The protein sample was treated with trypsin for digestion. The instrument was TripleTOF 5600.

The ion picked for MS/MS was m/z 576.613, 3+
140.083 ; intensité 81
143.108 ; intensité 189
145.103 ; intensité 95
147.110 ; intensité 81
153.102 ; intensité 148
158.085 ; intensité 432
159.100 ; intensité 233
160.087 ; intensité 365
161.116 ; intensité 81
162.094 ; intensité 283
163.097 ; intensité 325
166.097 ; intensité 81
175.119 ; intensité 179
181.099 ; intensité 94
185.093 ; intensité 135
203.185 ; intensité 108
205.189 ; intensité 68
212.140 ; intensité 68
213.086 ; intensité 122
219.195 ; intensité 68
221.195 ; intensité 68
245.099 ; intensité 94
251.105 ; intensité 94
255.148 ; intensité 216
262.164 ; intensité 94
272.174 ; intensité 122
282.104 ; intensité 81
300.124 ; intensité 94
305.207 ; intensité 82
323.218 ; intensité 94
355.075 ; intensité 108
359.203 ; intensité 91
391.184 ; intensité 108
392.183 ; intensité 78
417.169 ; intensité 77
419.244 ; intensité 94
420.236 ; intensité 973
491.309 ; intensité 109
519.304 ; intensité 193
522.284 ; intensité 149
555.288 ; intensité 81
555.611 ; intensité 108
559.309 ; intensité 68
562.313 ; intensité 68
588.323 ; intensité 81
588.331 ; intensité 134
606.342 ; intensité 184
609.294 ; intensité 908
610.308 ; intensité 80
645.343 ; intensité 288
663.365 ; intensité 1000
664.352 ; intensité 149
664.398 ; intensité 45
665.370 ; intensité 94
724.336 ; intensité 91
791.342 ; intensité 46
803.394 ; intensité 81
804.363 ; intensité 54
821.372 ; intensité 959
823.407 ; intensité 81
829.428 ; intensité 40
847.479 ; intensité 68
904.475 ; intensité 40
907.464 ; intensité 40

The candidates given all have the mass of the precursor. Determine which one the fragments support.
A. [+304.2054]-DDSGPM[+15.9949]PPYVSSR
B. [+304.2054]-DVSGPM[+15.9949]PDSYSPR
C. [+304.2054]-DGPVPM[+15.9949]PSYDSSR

(B)
b and y ions matched to peaks: 2 for A, 11 for B and 2 for C.

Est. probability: 0.99
Assignments: 663.365 (b4+), 420.236 (b1+), 821.372 (y7+), 609.294 (y5+), 645.343 (b4-H2O+), 255.148 (y2-NH3+), 519.304 (b2+), 606.342 (b3+), 175.119 (y1+), 185.093 (int. SP), 588.331 (b3-H2O+), 213.086 (int. PD), 272.174 (y2+), 491.309 (a2+), 251.105 (int. SY), 724.336 (y6+), 359.203 (y3+), 804.363 (y7-NH3+), 907.464 (b6+)